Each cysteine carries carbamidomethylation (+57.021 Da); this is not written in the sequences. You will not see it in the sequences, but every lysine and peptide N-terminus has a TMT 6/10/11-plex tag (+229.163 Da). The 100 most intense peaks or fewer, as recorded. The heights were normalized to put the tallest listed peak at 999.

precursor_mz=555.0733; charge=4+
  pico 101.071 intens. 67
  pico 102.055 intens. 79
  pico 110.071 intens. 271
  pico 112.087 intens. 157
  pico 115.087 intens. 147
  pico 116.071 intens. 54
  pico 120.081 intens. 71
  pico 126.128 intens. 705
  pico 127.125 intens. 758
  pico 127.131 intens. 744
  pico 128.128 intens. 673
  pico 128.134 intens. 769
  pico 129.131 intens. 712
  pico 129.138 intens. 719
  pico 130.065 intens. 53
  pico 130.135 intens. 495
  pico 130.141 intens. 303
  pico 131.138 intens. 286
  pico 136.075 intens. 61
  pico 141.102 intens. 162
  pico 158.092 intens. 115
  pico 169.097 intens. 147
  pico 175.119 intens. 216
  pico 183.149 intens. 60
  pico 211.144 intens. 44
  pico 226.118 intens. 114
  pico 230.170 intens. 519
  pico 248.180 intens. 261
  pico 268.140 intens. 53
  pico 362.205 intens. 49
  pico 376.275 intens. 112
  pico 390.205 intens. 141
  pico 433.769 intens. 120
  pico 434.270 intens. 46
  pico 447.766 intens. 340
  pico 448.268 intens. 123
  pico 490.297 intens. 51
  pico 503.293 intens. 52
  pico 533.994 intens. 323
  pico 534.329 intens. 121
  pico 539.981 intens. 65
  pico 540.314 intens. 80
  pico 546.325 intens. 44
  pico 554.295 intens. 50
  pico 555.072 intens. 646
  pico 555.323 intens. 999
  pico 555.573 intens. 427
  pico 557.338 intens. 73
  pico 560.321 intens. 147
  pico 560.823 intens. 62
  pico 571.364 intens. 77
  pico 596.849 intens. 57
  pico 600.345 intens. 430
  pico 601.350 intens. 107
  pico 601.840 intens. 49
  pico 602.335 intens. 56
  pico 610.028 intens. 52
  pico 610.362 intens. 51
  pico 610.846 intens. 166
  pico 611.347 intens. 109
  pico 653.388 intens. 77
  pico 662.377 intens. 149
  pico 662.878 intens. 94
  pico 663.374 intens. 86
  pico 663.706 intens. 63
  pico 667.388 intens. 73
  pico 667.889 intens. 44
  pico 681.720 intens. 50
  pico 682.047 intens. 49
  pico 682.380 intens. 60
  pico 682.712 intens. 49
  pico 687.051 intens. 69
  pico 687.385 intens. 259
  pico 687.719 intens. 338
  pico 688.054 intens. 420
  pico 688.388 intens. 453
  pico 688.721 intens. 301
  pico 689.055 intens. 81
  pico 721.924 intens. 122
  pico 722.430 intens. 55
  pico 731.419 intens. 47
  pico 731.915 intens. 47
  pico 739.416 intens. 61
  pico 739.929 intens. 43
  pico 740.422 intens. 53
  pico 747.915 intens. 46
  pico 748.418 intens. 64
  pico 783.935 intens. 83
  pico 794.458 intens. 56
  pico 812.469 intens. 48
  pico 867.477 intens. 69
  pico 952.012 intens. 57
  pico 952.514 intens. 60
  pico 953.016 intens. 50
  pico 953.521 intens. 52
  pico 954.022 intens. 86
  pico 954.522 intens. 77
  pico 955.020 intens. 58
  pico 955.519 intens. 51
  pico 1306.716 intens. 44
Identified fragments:
- y1, 175.119
- y5, 503.293
- y6, 600.345
- y12^2, 662.377
- b3^2, 447.766
- b5^2, 560.321
- b6^2, 610.846
- b7^2, 667.388
- b8^2, 731.419
- b9^3, 539.981
- b11^3, 610.028
- b14^3, 681.720
- y1-NH3, 158.092
- y7-NH3, 739.416
- y8-NH3, 867.477
- y9-H2O^2, 490.297
- y12-NH3, 1306.716
- b6-H2O^2, 601.840
- b6-NH3^2, 602.335
- a1, 362.205
- parent^4, 555.072
- Q immonium, 101.071
- R-NH3 immonium, 112.087
- F immonium, 120.081
- cleaved tag, 230.170
- reporter, 126.128
- reporter, 127.125
- reporter, 127.131
- reporter, 128.128
- reporter, 128.134
- reporter, 129.131
- reporter, 129.138
- reporter, 130.135
- reporter, 130.141
- reporter, 131.138
- b3^2 isotope, 448.268
- b9^3 isotope, 540.314
- parent^4 isotope, 555.323
- parent^4 2nd isotope, 555.573
- b5^2 isotope, 560.823
- y6 isotope, 601.350
- b11^3 isotope, 610.362
- b6^2 isotope, 611.347
- y12^2 isotope, 662.878
- y12^2 2nd isotope, 663.374
- b7^2 isotope, 667.889
- b8^2 isotope, 731.915
- y7-NH3 isotope, 740.422
Proposed peptides:
1. CFKPQTIQRPLASGR | very high
Modified residues: only the fixed ones
Error: +1.0 ppm
Bond coverage: 9 of 14
Protein: ERO1-like protein alpha (Ero1a, Q8R180)
Organism: Mus musculus
Observed mass: 2216.264 Da
Cleavage: one end was not made by the enzyme
Order not fixed by the main ion series: C1-K3, P4-Q5, A12-G14

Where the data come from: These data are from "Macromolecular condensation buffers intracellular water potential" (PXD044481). Organism of origin: Mus musculus. Conditions of this sample: material: primary lung fibroblasts; tmt channels: control, hypoosmotic, hyperosmotic, low temperature, high temperature (duplicates) mixed in one run. Digest: trypsin. Recorded with HCD fragmentation (instrument: Q Exactive).